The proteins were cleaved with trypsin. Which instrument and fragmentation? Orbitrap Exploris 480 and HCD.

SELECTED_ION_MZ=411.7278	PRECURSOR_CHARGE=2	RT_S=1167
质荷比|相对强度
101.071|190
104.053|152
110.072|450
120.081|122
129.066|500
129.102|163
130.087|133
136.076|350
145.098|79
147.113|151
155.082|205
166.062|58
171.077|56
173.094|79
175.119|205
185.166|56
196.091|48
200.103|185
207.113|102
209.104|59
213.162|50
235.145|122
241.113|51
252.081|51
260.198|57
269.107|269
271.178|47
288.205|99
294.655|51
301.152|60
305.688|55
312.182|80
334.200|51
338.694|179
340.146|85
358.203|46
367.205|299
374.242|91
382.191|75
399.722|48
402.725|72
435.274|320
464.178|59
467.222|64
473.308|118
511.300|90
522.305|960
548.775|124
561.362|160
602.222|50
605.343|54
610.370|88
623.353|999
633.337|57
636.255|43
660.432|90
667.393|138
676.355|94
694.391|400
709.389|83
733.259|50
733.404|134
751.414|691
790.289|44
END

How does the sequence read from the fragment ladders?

The neutral mass is 821.441 Da for the 2+ precursor at m/z 411.7278.

The y series is read from the C-terminus and starts from water plus a proton (19.018):
y1 175.119: +156.101 = R
y2 288.205: +113.086 = L/I
y3 435.274: +147.069 = F
y4 522.305: +87.031 = S
y5 623.353: +101.048 = T
y6 694.391: +71.038 = A
y7 751.414: +57.023 = G
Last y ion to MH+: 71.03 = A

b ions read from the N-terminal end; the starting point is a proton (1.007):
b? 129.066: +128.059 = a gap that fits Q, or A + G (order open)
b? 200.103: +71.037 = A
b? 301.152: +101.049 = T

The matched peptide is AGATSFLR, calculated mass 821.440 Da. The ladders do not distinguish L from I.

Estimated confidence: confident
Annotation:
175.12,y1+
288.21,y2+
435.27,y3+
522.31,y4+
623.35,y5+
312.18,y5++
694.39,y6+
751.41,y7+
129.07,b2+
200.10,b3+
301.15,b4+
271.18,y2-NH3+
605.34,y5-H2O+
338.69,y6-H2O++
733.40,y7-H2O+
367.21,y7-H2O++
101.07,a2+
402.73,parent-H2O++
145.10,internal AT-CO
155.08,internal AT-H2O
173.09,internal AT
120.08,imm(F)
Probably co-isolated: LMHAYDDMGHVNIK/4 at m/z 411.70, with y1+ 147.11, y2+ 260.20, y3+ 374.24, b3+ 382.19, y4+ 473.31, y5+ 610.37, y6+ 667.39